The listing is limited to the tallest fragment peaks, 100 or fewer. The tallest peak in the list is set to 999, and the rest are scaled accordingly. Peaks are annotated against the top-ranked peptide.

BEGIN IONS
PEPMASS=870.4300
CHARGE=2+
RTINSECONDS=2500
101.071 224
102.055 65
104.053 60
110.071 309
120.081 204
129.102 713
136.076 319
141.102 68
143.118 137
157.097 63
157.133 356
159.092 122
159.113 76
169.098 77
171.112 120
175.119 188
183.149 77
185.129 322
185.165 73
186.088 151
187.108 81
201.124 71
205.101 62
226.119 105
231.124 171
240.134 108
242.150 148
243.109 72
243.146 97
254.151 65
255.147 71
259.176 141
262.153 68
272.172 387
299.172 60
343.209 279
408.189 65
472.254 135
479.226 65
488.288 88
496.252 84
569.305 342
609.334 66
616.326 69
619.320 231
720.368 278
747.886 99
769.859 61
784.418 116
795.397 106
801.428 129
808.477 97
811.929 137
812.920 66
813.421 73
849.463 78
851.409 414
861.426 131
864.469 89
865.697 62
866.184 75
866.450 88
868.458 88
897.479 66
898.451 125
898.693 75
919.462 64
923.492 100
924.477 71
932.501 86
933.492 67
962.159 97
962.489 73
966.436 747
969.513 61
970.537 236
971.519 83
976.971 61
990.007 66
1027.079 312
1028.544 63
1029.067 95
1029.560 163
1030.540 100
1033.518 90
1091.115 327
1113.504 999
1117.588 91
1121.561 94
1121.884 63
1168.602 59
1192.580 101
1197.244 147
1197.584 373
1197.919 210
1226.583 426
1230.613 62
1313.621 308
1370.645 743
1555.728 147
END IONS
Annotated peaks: y9 = 1113.504; y8 = 966.436; y12 = 1370.645; y10 = 1226.583; y7 = 851.409; y2 = 272.172; a2 = 157.133; b2 = 185.129; y11 = 1313.621; y3 = 343.209; y6 = 720.368; y5 = 619.320; imm(Q) = 101.071; imm(F) = 120.081; y1 = 175.119; internal GQ = 186.088; b3 = 242.150; y14 = 1555.728; internal LG-CO = 143.118; y4 = 472.254; p-H2O^2 = 861.426; internal LG = 171.112; b6-H2O = 496.252; internal AP = 169.098; internal GQG = 243.109; internal SL = 201.124; y2-NH3 = 255.147; internal AP-CO = 141.102; b7-H2O = 609.334; imm(E) = 102.055; y14-NH3^2 = 769.859; internal LGQ = 299.172; imm(M) = 104.053
Peptide: ALGQGSLFDMTFEAPR
Estimated probability: 0.99
Mods: none | Molecular formula: C77H118N20O24S | Precursor mass error: +6.1 ppm | Matched intensity: 49% | Bond coverage: 14 of 15 | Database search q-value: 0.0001 | Protein: DNA polymerase III subunit alpha (Amuc_0374, B2UNA1) | Position in protein: 934-949 | Precursor neutral mass: 1738.845 Da

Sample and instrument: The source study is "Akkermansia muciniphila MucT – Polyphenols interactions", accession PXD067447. The sample was prepared from Akkermansia muciniphila ATCC BAA-835. Recorded for this sample: strain: MucT (ATCC BAA-835); material: cells; medium: basal medium; treatment: vehicle control; time: 12 h. For digestion, trypsin was used. Spectra from Orbitrap Exploris 480, fragmentation method HCD.